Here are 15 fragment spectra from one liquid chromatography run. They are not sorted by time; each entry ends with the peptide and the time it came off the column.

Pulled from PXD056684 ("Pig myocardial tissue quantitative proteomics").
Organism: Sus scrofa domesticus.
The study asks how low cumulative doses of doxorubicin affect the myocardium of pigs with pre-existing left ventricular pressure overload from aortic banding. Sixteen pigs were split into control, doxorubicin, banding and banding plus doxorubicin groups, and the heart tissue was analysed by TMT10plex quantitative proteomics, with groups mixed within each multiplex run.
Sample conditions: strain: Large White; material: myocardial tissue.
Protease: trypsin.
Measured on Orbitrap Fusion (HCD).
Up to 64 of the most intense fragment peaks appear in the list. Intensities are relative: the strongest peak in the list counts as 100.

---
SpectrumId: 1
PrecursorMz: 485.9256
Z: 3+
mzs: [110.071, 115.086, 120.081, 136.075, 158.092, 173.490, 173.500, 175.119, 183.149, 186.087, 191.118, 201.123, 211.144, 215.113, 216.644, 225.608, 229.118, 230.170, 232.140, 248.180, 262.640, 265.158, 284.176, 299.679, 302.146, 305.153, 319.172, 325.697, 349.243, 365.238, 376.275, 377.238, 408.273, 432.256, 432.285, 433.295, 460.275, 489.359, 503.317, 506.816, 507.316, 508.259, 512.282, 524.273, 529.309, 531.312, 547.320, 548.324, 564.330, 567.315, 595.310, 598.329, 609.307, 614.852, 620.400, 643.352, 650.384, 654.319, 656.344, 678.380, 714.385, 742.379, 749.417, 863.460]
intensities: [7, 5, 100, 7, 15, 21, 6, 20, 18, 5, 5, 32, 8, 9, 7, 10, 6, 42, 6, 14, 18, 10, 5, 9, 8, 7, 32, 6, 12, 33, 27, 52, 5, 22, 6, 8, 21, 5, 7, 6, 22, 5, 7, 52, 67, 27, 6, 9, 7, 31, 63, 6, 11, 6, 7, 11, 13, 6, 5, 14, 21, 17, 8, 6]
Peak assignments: 175.119 y1, 232.140 y2, 319.172 y3, 432.256 y4, 529.309 y5, 265.158 y5^2, 643.352 y6, 714.385 y7, 377.238 b1, 524.273 b2, 595.310 b3, 742.379 b4, 158.092 y1-NH3, 215.113 y2-NH3, 302.146 y3-NH3, 512.282 y5-NH3, 460.275 b2-CH4SO, 531.312 b3-CH4SO, 678.380 b4-CH4SO, 749.417 b5-CH4SO, 863.460 b6-CH4SO, 349.243 a1, 567.315 a3, 183.149 PL-CO internal, 186.087 AN internal, 201.123 LS internal, 211.144 PL internal, 120.081 immonium F, 230.170 tag ion
Candidates:
* [+229.1629]-FM[+15.9949]AFANPLSGR, probability 99%
tR = 131.9 min

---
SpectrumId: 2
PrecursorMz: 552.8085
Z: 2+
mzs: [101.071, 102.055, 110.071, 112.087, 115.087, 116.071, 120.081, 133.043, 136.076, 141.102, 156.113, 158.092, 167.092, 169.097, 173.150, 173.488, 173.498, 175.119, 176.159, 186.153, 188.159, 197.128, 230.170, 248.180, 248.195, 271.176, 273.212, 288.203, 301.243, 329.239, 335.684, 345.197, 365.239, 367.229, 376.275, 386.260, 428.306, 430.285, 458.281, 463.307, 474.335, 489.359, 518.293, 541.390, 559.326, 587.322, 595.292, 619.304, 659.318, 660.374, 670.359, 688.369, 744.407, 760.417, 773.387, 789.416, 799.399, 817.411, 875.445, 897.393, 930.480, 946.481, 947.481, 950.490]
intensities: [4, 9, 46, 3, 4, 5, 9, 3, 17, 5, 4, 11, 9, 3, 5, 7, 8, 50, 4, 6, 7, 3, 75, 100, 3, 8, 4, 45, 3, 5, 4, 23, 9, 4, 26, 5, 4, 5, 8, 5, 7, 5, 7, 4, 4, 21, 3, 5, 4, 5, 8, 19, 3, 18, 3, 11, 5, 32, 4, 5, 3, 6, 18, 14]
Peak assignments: 175.119 y1, 288.203 y2, 518.293 y4, 760.417 y6, 345.197 b1, 458.281 b2, 587.322 b3, 688.369 b4, 817.411 b5, 158.092 y1-NH3, 271.176 y2-NH3, 670.359 b4-H2O, 799.399 b5-H2O, 430.285 a2, 559.326 a3, 660.374 a4, 789.416 a5, 102.055 immonium E, 112.087 immonium R-NH3, 230.170 tag ion
Candidates:
* [+229.1629]-DLETEIR, probability 99%
tR = 49.5 min

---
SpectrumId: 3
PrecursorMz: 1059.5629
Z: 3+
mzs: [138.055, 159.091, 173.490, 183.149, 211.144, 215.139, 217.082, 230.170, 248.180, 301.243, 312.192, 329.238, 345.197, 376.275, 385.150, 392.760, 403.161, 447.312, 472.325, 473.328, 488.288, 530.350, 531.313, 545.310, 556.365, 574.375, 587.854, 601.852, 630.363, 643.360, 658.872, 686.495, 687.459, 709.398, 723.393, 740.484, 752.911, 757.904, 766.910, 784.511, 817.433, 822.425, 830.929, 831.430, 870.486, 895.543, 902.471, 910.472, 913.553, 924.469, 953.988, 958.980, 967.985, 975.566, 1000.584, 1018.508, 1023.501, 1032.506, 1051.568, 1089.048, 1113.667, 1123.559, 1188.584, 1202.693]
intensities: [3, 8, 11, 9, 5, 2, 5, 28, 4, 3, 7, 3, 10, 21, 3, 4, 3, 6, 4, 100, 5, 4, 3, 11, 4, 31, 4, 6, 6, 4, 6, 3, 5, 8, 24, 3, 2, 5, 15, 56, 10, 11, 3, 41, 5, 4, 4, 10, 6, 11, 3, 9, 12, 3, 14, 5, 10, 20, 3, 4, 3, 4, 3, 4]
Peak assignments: 376.275 y1, 473.328 y2, 574.375 y3, 687.459 y4, 784.511 y5, 392.760 y5^2, 913.553 y6, 1000.584 y7, 1113.667 y8, 329.238 b1, 686.495 b2, 975.566 b4, 488.288 b4^2, 545.310 b5^2, 1202.693 b6, 601.852 b6^2, 630.363 b7^2, 658.872 b8^2, 723.393 b9^2, 766.910 b10^2, 831.430 b11^2, 924.469 b12^2, 967.985 b13^2, 1032.506 b14^2, 1089.048 b15^2, 556.365 y3-H2O, 895.543 y6-H2O, 757.904 b10-H2O^2, 822.425 b11-H2O^2, 958.980 b13-H2O^2, 1023.501 b14-H2O^2, 1123.559 b16-H2O^2, 301.243 a1, 183.149 PI-CO internal, 211.144 PI internal, 215.139 IT internal, 217.082 ES internal, 312.192 PIT internal, 385.150 SEW-H2O internal, 403.161 SEW internal, 159.091 immonium W, 230.170 tag ion
Candidates:
* [+229.1629]-VK[+229.1629]C[+57.0215]ENLGGESEWSEISEPITPK[+229.1629], probability 99%
tR = 137.3 min

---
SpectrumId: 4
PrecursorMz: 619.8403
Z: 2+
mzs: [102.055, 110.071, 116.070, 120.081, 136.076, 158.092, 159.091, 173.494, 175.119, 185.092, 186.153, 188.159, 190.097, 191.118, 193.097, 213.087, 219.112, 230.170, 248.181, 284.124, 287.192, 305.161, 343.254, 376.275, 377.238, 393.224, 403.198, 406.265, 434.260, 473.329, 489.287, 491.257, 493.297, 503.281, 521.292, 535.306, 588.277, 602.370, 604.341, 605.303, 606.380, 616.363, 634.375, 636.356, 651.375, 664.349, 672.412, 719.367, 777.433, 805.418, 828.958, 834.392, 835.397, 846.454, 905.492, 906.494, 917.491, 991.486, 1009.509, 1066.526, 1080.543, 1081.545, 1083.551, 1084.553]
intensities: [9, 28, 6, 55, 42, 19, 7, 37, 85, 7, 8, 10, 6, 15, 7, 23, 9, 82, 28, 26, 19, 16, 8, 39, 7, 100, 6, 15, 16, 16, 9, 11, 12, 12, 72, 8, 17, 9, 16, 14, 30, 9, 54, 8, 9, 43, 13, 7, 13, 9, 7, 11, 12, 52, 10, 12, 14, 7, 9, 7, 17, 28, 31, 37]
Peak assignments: 175.119 y1, 393.224 y3, 605.303 y5, 805.418 y7, 287.192 b1, 434.260 b2, 521.292 b3, 634.375 b4, 846.454 b6, 917.491 b7, 158.092 y1-NH3, 305.161 y2-NH3, 588.277 y5-NH3, 503.281 b3-H2O, 616.363 b4-H2O, 406.265 a2, 493.297 a3, 606.380 a4, 185.092 PD-CO internal, 191.118 AF-CO internal, 213.087 PD internal, 219.112 AF internal, 284.124 PDA internal, 120.081 immonium F, 230.170 tag ion
Candidates:
* [+229.1629]-GFSIPDAFR, probability 99%
tR = 140.5 min

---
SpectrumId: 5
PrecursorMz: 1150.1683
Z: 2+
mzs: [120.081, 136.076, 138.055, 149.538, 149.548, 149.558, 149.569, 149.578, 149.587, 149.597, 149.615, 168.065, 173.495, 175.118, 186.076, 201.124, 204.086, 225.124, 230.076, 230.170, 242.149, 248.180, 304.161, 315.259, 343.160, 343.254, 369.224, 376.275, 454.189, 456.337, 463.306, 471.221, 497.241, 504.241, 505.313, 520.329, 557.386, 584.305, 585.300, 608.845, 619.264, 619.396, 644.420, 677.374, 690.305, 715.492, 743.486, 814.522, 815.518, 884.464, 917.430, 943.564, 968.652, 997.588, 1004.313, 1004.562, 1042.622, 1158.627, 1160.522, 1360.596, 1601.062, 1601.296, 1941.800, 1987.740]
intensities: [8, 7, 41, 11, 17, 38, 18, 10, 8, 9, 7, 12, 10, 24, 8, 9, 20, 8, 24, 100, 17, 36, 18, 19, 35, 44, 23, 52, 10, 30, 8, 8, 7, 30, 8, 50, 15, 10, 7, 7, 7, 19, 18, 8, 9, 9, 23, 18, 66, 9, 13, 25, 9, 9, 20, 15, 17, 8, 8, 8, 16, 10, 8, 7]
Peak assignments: 376.275 y1, 463.306 y2, 520.329 y3, 619.396 y4, 815.518 y6, 1158.627 y9, 343.254 b1, 456.337 b2, 557.386 b3, 644.420 b4, 743.486 b5, 814.522 b6, 943.564 b7, 315.259 a1, 715.492 a5, 230.170 tag ion
Candidates:
* [+229.1629]-LITSVAEVVNNDPVVGSK[+229.1629], probability 99%
tR = 203.9 min

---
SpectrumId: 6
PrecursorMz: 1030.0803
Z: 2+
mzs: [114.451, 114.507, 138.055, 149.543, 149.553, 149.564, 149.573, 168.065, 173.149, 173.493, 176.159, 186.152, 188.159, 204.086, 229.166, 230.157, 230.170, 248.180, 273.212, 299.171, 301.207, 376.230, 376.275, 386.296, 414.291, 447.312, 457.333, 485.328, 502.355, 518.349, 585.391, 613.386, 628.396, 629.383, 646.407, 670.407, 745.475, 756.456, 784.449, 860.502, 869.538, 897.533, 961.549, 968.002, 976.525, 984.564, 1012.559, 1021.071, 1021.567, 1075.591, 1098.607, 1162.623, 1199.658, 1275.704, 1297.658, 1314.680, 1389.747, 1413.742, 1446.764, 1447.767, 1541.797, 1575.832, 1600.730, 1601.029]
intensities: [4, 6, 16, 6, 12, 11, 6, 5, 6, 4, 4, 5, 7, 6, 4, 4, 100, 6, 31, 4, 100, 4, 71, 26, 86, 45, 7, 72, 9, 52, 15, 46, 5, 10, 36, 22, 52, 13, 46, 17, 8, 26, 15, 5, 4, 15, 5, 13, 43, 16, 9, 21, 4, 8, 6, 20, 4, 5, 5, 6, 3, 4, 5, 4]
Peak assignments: 376.275 y1, 447.312 y2, 518.349 y3, 646.407 y4, 745.475 y5, 860.502 y6, 961.549 y7, 1075.591 y8, 1162.623 y9, 1275.704 y10, 1389.747 y11, 1446.764 y12, 301.207 b1, 414.291 b2, 485.328 b3, 613.386 b4, 670.407 b5, 784.449 b6, 897.533 b7, 984.564 b8, 1098.607 b9, 1199.658 b10, 1314.680 b11, 1413.742 b12, 1541.797 b13, 628.396 y4-H2O, 629.383 y4-NH3, 1297.658 b11-NH3, 273.212 a1, 386.296 a2, 457.333 a3, 585.391 a4, 756.456 a6, 869.538 a7, 1021.071 parent-H2O^2, 1021.567 parent-NH3^2, 299.171 VQA internal, 230.170 tag ion, 1447.767 y12 M+1
Candidates:
* [+229.1629]-AIAQGNLSNTDVQAAK[+229.1629], probability 99%
tR = 71.8 min

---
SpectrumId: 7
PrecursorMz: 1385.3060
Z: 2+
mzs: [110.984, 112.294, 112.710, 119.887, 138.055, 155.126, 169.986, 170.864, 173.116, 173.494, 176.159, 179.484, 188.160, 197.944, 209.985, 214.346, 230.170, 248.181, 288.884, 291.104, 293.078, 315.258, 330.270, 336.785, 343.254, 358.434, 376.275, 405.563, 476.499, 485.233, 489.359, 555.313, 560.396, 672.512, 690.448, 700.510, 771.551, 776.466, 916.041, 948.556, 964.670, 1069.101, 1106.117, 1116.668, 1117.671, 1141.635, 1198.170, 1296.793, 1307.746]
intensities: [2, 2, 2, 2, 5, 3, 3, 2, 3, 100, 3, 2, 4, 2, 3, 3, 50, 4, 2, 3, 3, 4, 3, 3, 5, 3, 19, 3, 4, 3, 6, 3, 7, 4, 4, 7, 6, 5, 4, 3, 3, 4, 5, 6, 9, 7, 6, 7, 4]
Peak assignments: 376.275 y1, 489.359 y2, 560.396 y3, 776.466 y5, 1296.793 y7, 343.254 b1, 700.510 b2, 771.551 b3, 1116.668 b6, 916.041 b10^2, 315.258 a1, 672.512 a2, 230.170 tag ion, 1117.671 b6 M+1
Candidates:
* [+229.1629]-LK[+229.1629]ATEDELDK[+229.1629]YSEALK[+229.1629], probability 99%
tR = 128.0 min

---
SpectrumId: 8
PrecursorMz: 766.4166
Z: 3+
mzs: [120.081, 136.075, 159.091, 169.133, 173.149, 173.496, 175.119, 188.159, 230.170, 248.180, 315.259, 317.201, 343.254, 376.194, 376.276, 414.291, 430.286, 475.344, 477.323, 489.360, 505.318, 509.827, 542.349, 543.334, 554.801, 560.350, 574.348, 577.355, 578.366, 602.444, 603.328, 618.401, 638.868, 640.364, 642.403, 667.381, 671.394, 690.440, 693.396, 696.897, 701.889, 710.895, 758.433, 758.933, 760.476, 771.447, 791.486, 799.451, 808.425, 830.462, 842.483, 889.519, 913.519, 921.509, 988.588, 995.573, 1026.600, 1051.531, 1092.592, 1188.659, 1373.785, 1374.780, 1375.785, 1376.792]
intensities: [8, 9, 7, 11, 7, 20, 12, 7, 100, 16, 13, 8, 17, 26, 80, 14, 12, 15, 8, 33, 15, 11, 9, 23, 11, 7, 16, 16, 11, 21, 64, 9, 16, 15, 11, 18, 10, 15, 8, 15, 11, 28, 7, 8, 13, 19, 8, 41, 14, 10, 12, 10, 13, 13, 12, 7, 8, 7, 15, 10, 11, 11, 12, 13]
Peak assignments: 175.119 y1, 376.194 y4, 554.801 y8^2, 603.328 y9^2, 317.201 b1, 430.286 b2, 577.355 b3, 690.440 b4, 791.486 b5, 1092.592 b7, 120.081 immonium F, 136.075 immonium Y, 159.091 immonium W, 230.170 tag ion
Candidates:
* [+229.1629]-SIFLTWDPPK[+229.1629]YDGGSR, probability 99%
tR = 158.1 min

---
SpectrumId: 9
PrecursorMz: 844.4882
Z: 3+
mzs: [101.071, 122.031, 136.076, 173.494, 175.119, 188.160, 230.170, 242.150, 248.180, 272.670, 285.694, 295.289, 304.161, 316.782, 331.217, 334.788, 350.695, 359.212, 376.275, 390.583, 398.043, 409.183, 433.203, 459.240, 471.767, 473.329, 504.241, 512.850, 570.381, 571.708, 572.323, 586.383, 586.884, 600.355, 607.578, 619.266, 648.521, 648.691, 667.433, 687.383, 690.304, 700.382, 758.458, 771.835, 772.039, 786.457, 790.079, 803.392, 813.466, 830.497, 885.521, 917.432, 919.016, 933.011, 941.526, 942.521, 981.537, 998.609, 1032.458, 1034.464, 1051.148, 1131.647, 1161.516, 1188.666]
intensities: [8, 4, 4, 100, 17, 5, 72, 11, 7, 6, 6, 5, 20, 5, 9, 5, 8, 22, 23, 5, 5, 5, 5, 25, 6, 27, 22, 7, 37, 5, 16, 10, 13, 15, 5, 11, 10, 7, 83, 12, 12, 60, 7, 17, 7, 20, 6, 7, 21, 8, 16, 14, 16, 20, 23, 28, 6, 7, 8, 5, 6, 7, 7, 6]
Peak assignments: 376.275 y1, 473.329 y2, 570.381 y3, 285.694 y3^2, 667.433 y4, 512.850 y5^2, 586.383 y6^2, 359.212 b1, 600.355 b3, 687.383 b4, 786.457 b5, 885.521 b6, 998.609 b7, 933.011 b12^2, 981.537 b13^2, 331.217 a1, 758.458 a5, 101.071 immonium Q, 230.170 tag ion, 586.884 y6^2 M+1
Candidates:
* [+229.1629]-ELQSVVLSC[+57.0215]DFK[+229.1629]PPPK[+229.1629], probability 99%
Likely co-fragmented peptide: [+229.1629]-NDLQLQVQAEQDNLADAEER/3 at m/z 843.42, with 175.119 y1, 304.161 y2, 433.203 y3, 459.240 b2, 504.241 y4, 572.323 b3, 619.266 y5, 690.304 y6, 700.382 b4, 803.392 y7, 813.466 b5, 917.432 y8, 941.526 b6, 1032.458 y9
tR = 140.1 min

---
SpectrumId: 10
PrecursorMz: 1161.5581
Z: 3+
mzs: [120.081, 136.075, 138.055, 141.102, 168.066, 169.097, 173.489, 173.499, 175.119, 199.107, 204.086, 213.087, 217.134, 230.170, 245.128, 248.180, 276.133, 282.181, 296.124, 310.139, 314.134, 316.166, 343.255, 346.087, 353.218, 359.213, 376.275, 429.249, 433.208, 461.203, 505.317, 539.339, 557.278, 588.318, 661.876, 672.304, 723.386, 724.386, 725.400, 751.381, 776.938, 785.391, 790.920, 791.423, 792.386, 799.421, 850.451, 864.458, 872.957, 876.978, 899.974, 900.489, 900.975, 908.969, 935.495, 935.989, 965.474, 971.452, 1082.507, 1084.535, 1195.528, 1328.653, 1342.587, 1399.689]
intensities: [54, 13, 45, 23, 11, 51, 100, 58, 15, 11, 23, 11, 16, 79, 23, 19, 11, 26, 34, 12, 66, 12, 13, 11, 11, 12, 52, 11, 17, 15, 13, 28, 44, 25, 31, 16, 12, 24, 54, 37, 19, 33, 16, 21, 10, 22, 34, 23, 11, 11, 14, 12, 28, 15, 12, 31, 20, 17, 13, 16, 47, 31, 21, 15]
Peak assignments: 175.119 y1, 557.278 y5, 672.304 y6, 785.391 y7, 971.452 y9, 1084.535 y10, 1328.653 y12, 1399.689 y13, 359.213 b1, 588.318 b3, 751.381 b4, 850.451 b5, 965.474 b6, 1195.528 b8, 1342.587 b9, 723.386 a4, 282.181 PAI internal, 296.124 PTD-H2O internal, 314.134 PTD internal, 316.166 FPA internal, 346.087 DDD internal, 353.218 PAIA internal, 429.249 FPAI internal, 461.203 DFPT internal, 120.081 immonium F, 136.075 immonium Y, 230.170 tag ion
Candidates:
* [+229.1629]-ETQYVDDDFPTDFPAIAPFLADIDTSHGR, probability 99%
tR = 282.2 min

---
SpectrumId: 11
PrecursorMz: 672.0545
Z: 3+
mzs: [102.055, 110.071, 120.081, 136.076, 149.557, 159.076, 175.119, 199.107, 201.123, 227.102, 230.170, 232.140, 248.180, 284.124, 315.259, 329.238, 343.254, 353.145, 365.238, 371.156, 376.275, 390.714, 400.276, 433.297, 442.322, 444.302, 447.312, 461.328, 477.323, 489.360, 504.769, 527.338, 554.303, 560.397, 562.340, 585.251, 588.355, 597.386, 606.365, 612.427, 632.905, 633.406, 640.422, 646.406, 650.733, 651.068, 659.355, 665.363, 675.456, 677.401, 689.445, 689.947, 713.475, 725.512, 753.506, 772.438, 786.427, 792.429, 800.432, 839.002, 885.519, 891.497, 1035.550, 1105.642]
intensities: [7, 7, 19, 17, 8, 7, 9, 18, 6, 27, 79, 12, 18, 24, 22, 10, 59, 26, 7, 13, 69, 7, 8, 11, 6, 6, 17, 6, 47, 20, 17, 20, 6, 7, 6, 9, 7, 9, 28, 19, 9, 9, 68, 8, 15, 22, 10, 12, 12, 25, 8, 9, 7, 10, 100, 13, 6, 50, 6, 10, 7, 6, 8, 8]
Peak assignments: 376.275 y1, 477.323 y2, 606.365 y3, 677.401 y4, 792.429 y5, 891.497 y6, 1035.550 y8, 343.254 b1, 527.338 b3, 640.422 b4, 753.506 b5, 588.355 y3-H2O, 1105.642 b9-H2O, 315.259 a1, 612.427 a4, 725.512 a5, 199.107 PE-CO internal, 201.123 SL internal, 227.102 PE internal, 284.124 PEG internal, 371.156 PEGS internal, 585.251 PEGSVD internal, 102.055 immonium E, 230.170 tag ion
Candidates:
* [+229.1629]-IPSLLPEGSVDAETK[+229.1629], probability 99%
tR = 165.8 min

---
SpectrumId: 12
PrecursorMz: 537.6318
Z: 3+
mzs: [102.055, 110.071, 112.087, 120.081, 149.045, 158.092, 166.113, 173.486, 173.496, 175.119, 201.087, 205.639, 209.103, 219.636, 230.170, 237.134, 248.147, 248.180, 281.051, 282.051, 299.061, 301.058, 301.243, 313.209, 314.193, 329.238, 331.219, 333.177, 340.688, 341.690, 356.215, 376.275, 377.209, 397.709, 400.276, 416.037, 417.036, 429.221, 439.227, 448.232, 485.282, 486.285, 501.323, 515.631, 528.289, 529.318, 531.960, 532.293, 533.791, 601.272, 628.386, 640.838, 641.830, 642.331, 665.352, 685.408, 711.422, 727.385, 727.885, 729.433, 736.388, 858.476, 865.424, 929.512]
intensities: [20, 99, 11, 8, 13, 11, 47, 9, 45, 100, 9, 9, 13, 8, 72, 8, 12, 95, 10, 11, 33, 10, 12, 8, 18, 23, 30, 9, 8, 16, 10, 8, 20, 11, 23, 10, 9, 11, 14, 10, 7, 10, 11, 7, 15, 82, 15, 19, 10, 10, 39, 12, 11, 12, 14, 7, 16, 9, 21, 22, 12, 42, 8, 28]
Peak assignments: 175.119 y1, 331.219 y2, 166.113 y2^2, 341.690 y5^2, 377.209 y6^2, 641.830 y11^2, 329.238 b1, 400.276 b2, 529.318 b3, 628.386 b4, 729.433 b5, 858.476 b6, 929.512 b7, 533.791 b8^2, 640.838 b10^2, 158.092 y1-NH3, 313.209 y2-H2O, 314.193 y2-NH3, 429.221 y3-NH3, 528.289 y4-NH3, 665.352 y5-NH3, 333.177 y5-NH3^2, 736.388 y6-NH3, 865.424 y7-NH3, 711.422 b5-H2O, 301.243 a1, 501.323 a3, 531.960 parent-NH3^3, 201.087 AE internal, 209.103 AH internal, 237.134 HV internal, 102.055 immonium E, 110.071 immonium H, 112.087 immonium R-NH3, 230.170 tag ion, 532.293 parent-NH3^3 M+1, 642.331 y11^2 M+1
Candidates:
* [+229.1629]-VAEVTEAHVDRR, probability 99%
tR = 21.0 min

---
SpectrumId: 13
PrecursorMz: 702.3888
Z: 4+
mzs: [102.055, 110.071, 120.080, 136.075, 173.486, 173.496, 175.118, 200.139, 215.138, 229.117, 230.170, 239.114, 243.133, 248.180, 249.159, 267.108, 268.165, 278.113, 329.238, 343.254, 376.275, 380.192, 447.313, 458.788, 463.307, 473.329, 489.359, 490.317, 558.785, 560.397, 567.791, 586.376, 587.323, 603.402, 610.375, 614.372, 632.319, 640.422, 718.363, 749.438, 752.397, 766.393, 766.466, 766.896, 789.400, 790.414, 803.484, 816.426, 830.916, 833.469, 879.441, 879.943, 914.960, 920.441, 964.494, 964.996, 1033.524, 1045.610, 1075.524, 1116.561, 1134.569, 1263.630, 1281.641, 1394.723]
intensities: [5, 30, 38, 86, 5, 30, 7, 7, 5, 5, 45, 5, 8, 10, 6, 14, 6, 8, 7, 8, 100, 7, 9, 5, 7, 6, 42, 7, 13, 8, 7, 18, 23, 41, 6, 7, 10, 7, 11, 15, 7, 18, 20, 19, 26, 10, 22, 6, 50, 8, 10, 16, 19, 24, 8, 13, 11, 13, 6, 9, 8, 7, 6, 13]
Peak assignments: 376.275 y1, 489.359 y2, 603.402 y3, 766.466 y4, 343.254 b1, 587.323 b3, 718.363 b4, 789.400 b5, 920.441 b6, 1033.524 b7, 1134.569 b8, 1281.641 b9, 1394.723 b10, 766.393 b11^2, 830.916 b12^2, 879.441 b13^2, 914.960 b14^2, 964.494 b15^2, 586.376 y3-NH3, 749.438 y4-NH3, 1116.561 b8-H2O, 1263.630 b9-H2O, 215.138 LT internal, 239.114 HE-CO internal, 267.108 HE internal, 268.165 PAV internal, 278.113 YN internal, 380.192 LHE internal, 102.055 immonium E, 110.071 immonium H, 120.080 immonium F, 136.075 immonium Y, 230.170 tag ion, 766.896 b11^2 M+1, 879.943 b13^2 M+1, 964.996 b15^2 M+1
Candidates:
* [+229.1629]-IEDMAMLTFLHEPAVLYNLK[+229.1629], probability 99%
tR = 287.5 min

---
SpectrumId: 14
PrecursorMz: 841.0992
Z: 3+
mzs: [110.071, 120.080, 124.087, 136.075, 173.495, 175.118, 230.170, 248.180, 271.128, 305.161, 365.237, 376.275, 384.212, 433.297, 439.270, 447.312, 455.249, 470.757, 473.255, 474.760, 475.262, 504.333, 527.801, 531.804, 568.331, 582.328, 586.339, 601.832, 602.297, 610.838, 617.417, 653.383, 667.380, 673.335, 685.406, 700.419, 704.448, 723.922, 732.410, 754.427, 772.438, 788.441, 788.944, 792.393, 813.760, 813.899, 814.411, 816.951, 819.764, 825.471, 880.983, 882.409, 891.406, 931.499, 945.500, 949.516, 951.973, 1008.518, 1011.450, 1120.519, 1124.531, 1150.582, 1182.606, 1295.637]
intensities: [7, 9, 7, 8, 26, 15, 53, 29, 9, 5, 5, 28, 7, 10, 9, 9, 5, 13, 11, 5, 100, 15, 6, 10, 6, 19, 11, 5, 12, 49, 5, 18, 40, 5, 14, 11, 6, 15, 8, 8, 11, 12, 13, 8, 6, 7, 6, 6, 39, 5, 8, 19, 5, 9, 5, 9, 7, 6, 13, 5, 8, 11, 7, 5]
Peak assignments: 175.118 y1, 949.516 b4, 475.262 b4^2, 531.804 b5^2, 582.328 b6^2, 610.838 b7^2, 667.380 b8^2, 723.922 b9^2, 788.441 b10^2, 816.951 b11^2, 880.983 b12^2, 945.500 b13^2, 305.161 y2-NH3, 882.409 y7-CH4SO, 1011.450 y8-CH4SO, 1124.531 y9-CH4SO, 931.499 b4-H2O, 601.832 b7-H2O^2, 819.764 parent-CH4SO^3, 120.080 immonium F, 136.075 immonium Y, 230.170 tag ion, 788.944 b10^2 M+1
Candidates:
* [+229.1629]-SK[+229.1629]C[+57.0215]DITGLLEGQEYM[+15.9949]FR, probability 99%
tR = 151.8 min

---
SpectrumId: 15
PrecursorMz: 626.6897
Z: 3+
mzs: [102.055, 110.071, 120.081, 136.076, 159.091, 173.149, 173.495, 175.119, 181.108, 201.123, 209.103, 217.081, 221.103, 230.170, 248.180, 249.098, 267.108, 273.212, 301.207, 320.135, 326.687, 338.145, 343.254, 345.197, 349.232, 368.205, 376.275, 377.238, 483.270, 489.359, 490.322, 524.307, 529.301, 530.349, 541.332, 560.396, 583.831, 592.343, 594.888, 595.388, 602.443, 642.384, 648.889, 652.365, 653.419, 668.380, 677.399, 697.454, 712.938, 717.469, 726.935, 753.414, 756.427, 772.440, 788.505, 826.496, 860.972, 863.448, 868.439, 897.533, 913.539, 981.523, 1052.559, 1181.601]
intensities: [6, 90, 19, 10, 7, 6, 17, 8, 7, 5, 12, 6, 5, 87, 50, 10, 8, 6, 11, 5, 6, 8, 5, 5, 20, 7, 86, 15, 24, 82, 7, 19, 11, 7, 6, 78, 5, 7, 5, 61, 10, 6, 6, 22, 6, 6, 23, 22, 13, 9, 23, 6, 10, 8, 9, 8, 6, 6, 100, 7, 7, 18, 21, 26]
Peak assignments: 376.275 y1, 489.359 y2, 560.396 y3, 697.454 y4, 349.232 y4^2, 826.496 y5, 897.533 y6, 377.238 b1, 524.307 b2, 652.365 b3, 753.414 b4, 868.439 b5, 981.523 b6, 1052.559 b7, 1181.601 b8, 181.108 HA-CO internal, 209.103 HA internal, 217.081 TD internal, 249.098 EH-H2O internal, 267.108 EH internal, 320.135 AEH-H2O internal, 338.145 AEH internal, 102.055 immonium E, 110.071 immonium H, 120.081 immonium F, 230.170 tag ion
Candidates:
* [+229.1629]-FFQTDIAEHALK[+229.1629], probability 99%
tR = 129.5 min